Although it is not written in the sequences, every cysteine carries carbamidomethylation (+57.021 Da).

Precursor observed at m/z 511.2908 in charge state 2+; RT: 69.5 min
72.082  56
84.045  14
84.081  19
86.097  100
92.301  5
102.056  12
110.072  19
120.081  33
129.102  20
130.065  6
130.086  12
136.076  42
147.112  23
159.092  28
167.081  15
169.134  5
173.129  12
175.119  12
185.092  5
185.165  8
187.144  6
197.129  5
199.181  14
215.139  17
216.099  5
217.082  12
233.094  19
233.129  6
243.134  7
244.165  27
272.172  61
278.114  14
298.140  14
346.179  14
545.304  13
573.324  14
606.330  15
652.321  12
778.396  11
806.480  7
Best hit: NTAFLLTGGK (0.60) / something unlisted (0.40)
Annotated peaks:
y(1): 147.112
y(8): 806.480
b(2): 216.099
y(1)-H2O: 129.102
y(1)-NH3: 130.086
immonium K-NH3: 84.081
immonium L/I: 86.097
immonium F: 120.081

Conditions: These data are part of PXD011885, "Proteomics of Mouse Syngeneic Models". Material from Mus musculus was analysed. Conditions of this sample: strain: CT26; tumor type: colorectal cancer; extract: membrane-enriched fraction. The peptides result from digestion with trypsin. Mass spectrometer: Q Exactive. Fragmentation method: HCD.